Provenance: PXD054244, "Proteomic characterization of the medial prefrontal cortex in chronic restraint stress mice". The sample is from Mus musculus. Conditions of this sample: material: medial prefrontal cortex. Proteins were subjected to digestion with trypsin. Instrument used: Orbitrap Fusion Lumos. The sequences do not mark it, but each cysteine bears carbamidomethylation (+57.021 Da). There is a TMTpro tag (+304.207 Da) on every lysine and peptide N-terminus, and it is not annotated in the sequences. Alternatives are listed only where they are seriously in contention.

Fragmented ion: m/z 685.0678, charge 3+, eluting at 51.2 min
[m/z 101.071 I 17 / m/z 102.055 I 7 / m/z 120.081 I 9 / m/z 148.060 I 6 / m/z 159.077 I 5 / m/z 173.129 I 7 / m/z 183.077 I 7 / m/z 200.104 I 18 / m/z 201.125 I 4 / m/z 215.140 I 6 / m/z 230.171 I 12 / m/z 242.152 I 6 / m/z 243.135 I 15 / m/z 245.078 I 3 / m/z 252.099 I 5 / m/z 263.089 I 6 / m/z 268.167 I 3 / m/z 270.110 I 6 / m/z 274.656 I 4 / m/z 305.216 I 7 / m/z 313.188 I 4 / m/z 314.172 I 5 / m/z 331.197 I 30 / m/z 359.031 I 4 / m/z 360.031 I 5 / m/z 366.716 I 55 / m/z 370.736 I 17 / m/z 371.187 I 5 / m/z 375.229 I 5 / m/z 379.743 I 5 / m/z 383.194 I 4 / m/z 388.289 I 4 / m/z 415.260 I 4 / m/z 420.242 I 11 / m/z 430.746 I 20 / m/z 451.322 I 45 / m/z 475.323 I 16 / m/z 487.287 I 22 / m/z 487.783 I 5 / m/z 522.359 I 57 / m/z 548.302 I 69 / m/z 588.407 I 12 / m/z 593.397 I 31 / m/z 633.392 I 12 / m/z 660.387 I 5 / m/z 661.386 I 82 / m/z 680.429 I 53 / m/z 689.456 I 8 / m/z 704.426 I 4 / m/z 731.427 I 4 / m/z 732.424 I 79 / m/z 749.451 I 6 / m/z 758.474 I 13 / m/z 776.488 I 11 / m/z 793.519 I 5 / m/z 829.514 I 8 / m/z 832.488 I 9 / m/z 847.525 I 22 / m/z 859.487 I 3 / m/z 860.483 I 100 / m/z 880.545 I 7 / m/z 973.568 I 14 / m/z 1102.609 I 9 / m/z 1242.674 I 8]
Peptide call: DQIAQLEASLSAAK
Reliability: 99%
PTMs: only the fixed ones | Monoisotopic mass: 2052.1712 Da | Share of listed intensity explained: 67% | Backbone bonds with an ion: 13 of 13 | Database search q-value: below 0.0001 | Protein match: Lamin-B1 (Lmnb1, P14733) | Protein positions: 169-182 | Species: Mus musculus | Measured neutral mass: 2052.182 Da | Residues the ladder does not order: none
Peak assignments: imm(Q) 101.071 | imm(E) 102.055 | internal AS 159.077 | internal SL-CO 173.129 | internal AQ 200.104 | internal SL 201.125 | internal LE-CO 215.140 | internal QI 242.152 | internal LE 243.135 | tag ion 305.216 | internal QIA 313.188 | internal LEA 314.172 | b1 420.242 | y1 451.322 | y2 522.359 | b2 548.302 | y3 593.397 | a3 633.392 | b3 661.386 | y4 680.429 | a4 704.426 | b4 732.424 | y5-NH3 776.488 | y5 793.519 | a5 832.488 | b5 860.483 | y6 880.545 | b6 973.568 | b7 1102.609 | b9-H2O 1242.674